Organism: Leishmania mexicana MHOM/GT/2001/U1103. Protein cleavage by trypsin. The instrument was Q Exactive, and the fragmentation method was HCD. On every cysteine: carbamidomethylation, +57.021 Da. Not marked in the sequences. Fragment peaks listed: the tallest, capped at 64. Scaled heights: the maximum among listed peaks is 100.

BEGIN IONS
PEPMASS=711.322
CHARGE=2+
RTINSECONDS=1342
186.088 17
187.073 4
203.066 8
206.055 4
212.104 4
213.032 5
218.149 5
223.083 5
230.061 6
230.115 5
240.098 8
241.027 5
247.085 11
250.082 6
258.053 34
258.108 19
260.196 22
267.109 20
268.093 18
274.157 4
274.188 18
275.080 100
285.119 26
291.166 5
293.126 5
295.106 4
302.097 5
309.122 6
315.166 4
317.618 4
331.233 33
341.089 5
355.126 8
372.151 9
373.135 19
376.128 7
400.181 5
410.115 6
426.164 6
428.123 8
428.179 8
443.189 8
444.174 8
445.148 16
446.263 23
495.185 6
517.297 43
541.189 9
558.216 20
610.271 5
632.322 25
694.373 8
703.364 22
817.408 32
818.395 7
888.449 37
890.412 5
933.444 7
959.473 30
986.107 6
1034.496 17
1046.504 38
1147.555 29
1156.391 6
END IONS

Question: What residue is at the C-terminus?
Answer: K, lysine.

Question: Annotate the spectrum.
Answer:
mz,ion
186.088,int(AN)
187.073,int(AD)
212.104,int(SAA-H2O)
230.115,int(SAA)
247.085,a2
258.053,b2-NH3
258.108,int(ADA)
260.196,y2
275.080,b2
302.097,int(DAD)
331.233,y3
372.151,int(ANAD)
373.135,int(ADAD)
376.128,b3
445.148,b4-H2O
446.263,y4
517.297,y5
632.322,y6
703.364,y7
817.408,y8
888.449,y9
959.473,y10
1046.504,y11
1147.555,y12

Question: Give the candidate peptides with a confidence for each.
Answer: NCTSAANADADALK
Confidence in the match: 99%

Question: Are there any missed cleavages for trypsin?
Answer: None present.

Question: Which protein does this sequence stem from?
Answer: Uncharacterized protein (LMXM_12_0700, E9ANZ7), residues 643 to 656.

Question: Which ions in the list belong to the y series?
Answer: y2, y3, y4, y5, y6, y7, y8, y9, y10, y11 and y12.